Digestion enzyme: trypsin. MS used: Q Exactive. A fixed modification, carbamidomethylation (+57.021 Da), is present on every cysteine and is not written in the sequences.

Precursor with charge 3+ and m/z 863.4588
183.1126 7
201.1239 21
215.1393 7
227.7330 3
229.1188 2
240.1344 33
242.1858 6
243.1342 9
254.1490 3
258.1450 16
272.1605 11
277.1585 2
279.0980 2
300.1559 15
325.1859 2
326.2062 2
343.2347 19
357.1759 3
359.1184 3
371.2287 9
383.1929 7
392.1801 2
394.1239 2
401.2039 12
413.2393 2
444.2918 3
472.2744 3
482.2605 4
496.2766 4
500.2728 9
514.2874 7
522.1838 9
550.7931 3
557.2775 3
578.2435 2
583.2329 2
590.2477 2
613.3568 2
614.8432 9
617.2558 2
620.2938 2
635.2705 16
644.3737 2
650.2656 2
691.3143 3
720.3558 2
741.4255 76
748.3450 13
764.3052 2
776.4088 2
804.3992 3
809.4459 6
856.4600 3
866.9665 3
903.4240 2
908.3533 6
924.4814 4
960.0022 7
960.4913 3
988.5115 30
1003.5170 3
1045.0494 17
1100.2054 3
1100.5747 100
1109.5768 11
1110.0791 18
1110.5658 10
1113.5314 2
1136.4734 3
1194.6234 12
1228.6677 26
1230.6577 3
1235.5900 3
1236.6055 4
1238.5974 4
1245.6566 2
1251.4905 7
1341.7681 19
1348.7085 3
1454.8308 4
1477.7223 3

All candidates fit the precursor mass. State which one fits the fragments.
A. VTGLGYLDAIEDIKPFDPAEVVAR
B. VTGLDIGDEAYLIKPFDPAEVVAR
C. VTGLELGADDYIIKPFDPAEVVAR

C; VTGLELGADDYIIKPFDPAEVVAR. Counting the matched b and y ions gives 17 for A, 19 for B and 24 for C.

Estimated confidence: very strong
Assigned peaks: b2-H2O = 183.11; b2 = 201.12; internal-LE-CO = 215.14; internal-EV = 229.12; b3-H2O = 240.13; internal-IK = 242.19; internal-LE = 243.13; internal-TGL-H2O = 254.15; b3 = 258.15; internal-TGL = 272.16; internal-DY = 279.10; internal-GLE = 300.16; a4 = 343.23; internal-LGAD = 357.18; internal-GADD = 359.12; b4 = 371.23; internal-DYI = 392.18; internal-DDY = 394.12; internal-TGLE = 401.20; internal-GLEL = 413.24; y4 = 444.29; a5 = 472.27; b5-H2O = 482.26; internal-PAEVV = 496.28; b5 = 500.27; y10^2 = 550.79; b6 = 613.36; y11^2 = 614.84; y6 = 644.37; b8 = 741.43; y14^2 = 809.45; y8 = 856.46; b16^2 = 866.97; b17^2 = 924.48; y17^2 = 960.00; y18^2 = 988.51; y9 = 1003.52; y19^2 = 1045.05; y10 = 1100.57; y20^2 = 1109.58; y20^2 isotope = 1110.08; y22^2 = 1194.62; y11 = 1228.67; y12 = 1341.77; y13 = 1454.83